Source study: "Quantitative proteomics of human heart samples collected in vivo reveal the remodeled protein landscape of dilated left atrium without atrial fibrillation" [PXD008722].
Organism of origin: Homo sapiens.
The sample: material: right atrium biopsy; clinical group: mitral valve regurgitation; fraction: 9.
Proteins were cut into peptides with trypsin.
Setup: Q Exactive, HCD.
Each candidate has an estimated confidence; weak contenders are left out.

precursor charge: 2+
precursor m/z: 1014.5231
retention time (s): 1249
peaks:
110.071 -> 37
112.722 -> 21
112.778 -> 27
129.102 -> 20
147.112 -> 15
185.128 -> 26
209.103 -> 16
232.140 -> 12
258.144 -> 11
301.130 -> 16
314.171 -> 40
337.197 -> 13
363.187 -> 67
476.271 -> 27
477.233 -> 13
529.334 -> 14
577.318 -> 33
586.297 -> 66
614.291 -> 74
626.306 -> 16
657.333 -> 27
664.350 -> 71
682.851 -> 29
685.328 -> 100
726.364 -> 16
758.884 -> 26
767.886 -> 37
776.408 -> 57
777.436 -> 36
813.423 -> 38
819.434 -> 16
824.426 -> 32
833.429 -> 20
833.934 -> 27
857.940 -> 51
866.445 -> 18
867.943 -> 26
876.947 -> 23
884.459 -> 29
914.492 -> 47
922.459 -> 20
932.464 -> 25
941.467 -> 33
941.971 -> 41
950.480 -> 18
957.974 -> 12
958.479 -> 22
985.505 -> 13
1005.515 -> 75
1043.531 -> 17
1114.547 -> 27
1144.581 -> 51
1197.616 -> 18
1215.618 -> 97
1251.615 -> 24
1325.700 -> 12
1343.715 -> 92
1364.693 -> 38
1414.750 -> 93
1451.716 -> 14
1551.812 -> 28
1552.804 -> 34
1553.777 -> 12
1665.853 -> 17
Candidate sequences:
1) LAEYHAKATEHLSTLSEK (confidence 0.99)
Mods: none; Molecular formula: C89H142N24O30; Bond coverage: 17 of 17; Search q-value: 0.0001; Source protein: Apolipoprotein A-I (APOA1, P02647); Protein positions: 213-230; Neutral mass: 2027.032 Da; Stretches of unproven order: none
Identified fragments: {"b6": 685.33, "y11": 1215.62, "y13": 1414.75, "y12": 1343.72, "p-H2O^2": 1005.52, "b5": 614.29, "y6": 664.35, "y3": 363.19, "a5": 586.30, "y14^2": 776.41, "y15^2": 857.94, "y10": 1144.58, "y8": 914.49, "b17^2 13C": 941.97, "b3": 314.17, "b12": 1364.69, "b7": 813.42, "imm H": 110.07, "b14-H2O^2": 767.89, "y7": 777.44, "y14 13C": 1552.80, "y5": 577.32, "b17^2": 941.47, "b15-H2O^2": 824.43, "b12^2": 682.85, "b8": 884.46, "y14": 1551.81, "a6": 657.33, "b15^2 13C": 833.93, "y4": 476.27, "b10": 1114.55, "b2": 185.13, "b16-H2O^2": 867.94, "b17-H2O^2": 932.46, "b11": 1251.62, "b16^2": 876.95, "y17^2 13C": 958.48, "y1-H2O": 129.10, "y16^2": 922.46, "b15^2": 833.43, "b8-H2O": 866.45, "y11-H2O": 1197.62, "y9": 1043.53, "b15": 1665.85, "b13^2": 726.36, "internal HA": 209.10, "b11^2": 626.31, "internal YH": 301.13, "y1": 147.11, "b13": 1451.72, "b9": 985.51, "b4": 477.23, "internal HAK": 337.20, "y12-H2O": 1325.70, "y17^2": 957.97, "y2-H2O": 258.14}